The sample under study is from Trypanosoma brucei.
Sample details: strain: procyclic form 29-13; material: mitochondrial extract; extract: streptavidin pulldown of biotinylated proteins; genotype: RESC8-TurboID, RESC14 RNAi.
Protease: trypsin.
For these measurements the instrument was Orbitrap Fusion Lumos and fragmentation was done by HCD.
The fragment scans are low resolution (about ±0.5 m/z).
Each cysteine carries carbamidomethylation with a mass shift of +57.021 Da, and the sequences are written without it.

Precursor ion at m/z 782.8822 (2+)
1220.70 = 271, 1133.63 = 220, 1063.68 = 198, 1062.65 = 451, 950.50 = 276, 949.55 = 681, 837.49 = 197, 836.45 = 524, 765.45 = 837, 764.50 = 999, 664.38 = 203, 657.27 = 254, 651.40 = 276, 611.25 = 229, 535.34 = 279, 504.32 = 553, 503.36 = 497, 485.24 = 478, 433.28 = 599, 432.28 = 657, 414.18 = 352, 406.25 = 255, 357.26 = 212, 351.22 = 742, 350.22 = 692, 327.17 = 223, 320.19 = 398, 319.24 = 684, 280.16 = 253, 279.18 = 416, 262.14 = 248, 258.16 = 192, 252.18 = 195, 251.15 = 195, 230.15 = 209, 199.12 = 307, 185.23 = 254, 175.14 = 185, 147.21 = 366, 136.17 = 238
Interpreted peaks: y1 +K = 147.21, y3 +MQ = 406.25, y4 +E = 535.34, y5 +E = 664.38, y6 +T = 765.45, y7 +A = 836.45, y8 +L = 949.55, y9 +I = 1062.65, y10 +A = 1133.63, y11 +S = 1220.70, b4 = 432.28, b5 +A = 503.36, y2-NH3 = 258.16, b2-H2O = 199.12, b3-H2O = 327.17, b4-H2O = 414.18, b5-H2O = 485.24, y7 isotope = 837.49, y8 isotope = 950.50, y9 isotope = 1063.68
Suggested sequence: DTQSAILATEEMQK
Confidence: 99%
PTMs: none
Molecular formula: C64H109N17O26S
Precursor error: +3.1 ppm
Matched intensity: 49%
Bond coverage: 10 of 13
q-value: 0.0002
Precursor neutral mass: 1563.750 Da
Residues whose order the peaks leave open: D1-Q3, M12-Q13